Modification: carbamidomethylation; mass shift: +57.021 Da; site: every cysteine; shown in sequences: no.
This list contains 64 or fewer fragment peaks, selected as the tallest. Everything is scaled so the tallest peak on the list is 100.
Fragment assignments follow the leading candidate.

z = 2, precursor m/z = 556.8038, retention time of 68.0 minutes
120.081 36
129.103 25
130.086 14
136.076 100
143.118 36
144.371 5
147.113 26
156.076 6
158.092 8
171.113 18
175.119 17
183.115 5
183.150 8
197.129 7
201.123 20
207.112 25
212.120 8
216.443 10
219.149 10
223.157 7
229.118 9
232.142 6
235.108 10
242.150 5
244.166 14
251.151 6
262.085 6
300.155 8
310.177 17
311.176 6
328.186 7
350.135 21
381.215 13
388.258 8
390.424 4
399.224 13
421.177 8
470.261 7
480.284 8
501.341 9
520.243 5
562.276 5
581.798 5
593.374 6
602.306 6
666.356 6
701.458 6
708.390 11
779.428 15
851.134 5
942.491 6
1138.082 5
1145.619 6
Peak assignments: 136.076 (imm. Y); 143.118 (a2); 147.113 (y1); 129.103 (y1-H2O); 207.112 (int. AY-CO); 350.135 (int. YAD); 201.123 (int. DI-CO); 171.113 (b2); 310.177 (y2); 779.428 (y7); 130.086 (y1-NH3); 399.224 (int. ADIV); 381.215 (y3); 708.390 (y6); 235.108 (int. AY); 229.118 (int. DI); 300.155 (int. ADI); 480.284 (y4); 328.186 (int. DIV); 593.374 (y5); 942.491 (y8); 520.243 (b5)
Proposed peptides:
- VAYADIVAYK: 0.99
Modified residues: none
Elemental formula: C53H81N11O15
Calculated monoisotopic mass: 1111.5914 Da
Precursor mass error: +1.5 ppm
Organism: Proteus mirabilis
Neutral mass: 1111.593 Da
Order taken from the database: V1-A2

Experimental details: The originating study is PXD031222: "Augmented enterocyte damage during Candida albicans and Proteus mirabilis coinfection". The study covers Candida albicans and Proteus mirabilis HI4320. Experimental condition: strain: HI4320; medium: KBM cell culture medium; treatment: none (unconditioned medium); time: 5 h. Proteolysis: trypsin. What were the spectra measured on? Q Exactive HF.